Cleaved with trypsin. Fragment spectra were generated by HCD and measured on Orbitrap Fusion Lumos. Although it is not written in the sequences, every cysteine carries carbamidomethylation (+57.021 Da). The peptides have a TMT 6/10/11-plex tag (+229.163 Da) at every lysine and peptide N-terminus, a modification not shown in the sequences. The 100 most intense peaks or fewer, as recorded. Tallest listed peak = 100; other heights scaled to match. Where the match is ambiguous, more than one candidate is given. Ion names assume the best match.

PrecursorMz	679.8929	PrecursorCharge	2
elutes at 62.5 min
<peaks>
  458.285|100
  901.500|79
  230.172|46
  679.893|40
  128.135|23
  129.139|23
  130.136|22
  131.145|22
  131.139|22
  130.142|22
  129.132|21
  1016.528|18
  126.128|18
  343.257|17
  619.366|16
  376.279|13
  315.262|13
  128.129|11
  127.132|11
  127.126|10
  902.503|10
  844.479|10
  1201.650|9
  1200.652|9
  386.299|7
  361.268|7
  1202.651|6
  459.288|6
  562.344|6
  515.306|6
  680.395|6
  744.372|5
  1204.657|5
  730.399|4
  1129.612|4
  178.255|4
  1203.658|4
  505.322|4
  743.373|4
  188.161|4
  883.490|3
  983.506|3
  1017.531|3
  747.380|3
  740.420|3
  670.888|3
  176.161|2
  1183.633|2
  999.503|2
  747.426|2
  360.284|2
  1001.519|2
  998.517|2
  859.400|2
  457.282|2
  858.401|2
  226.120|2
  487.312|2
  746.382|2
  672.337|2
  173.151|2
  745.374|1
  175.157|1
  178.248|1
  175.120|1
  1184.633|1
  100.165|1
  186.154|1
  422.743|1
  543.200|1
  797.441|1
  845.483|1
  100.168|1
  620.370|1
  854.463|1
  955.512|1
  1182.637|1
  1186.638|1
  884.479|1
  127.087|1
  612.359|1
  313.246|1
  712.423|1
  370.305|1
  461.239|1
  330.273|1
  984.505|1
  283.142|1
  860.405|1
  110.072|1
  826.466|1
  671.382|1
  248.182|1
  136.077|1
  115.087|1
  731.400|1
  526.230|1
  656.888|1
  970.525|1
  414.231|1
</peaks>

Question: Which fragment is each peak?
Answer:
376.279,y1 +K
505.322,y2 +E
562.344,y3 +G
619.366,y4 +G
747.426,y5 +Q
844.479,y6 +P
422.743,y6++
901.500,y7 +G
1016.528,y8 +N[Deamidated]
343.257,b1 +L
458.285,b2 +N[Deamidated]
515.306,b3 +G
612.359,b4 +P
740.420,b5 +Q
797.441,b6 +G
854.463,b7 +G
983.506,b8 +E
730.399,y5-NH3
826.466,y6-H2O
414.231,y6-NH3++
883.490,y7-H2O
884.479,y7-NH3
998.517,y8-H2O
999.503,y8-NH3
315.262,a1
487.312,a3
712.423,a5
955.512,a8
670.888,precursor-H2O++
679.893,precursor++
226.120,int PQ
283.142,int GPQ
230.172,whole tag
126.128,reporter ion
127.126,reporter ion
127.132,reporter ion
128.129,reporter ion
128.135,reporter ion
129.132,reporter ion
129.139,reporter ion
130.136,reporter ion
130.142,reporter ion
131.139,reporter ion
131.145,reporter ion
459.288,b2 M+1
620.370,y4 M+1
680.395,precursor++ M+1
731.400,y5-NH3 M+1
845.483,y6 M+1
902.503,y7 M+1
984.505,b8 M+1
1017.531,y8 M+1

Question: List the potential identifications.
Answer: LN[Deamidated]GPQGGEK
Posterior probability: 99%

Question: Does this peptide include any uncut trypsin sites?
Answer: Zero.

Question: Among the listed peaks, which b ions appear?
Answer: b1, b2, b3, b4, b5, b6, b7 and b8.

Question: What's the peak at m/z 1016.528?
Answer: The peak at m/z 1016.528 comes from y8, that is, the last 8 residues (NGPQGGEK), charge 1+.

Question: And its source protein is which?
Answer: Cysteine desulfurase IscS (iscS, B8FQR1), residues 284 to 292.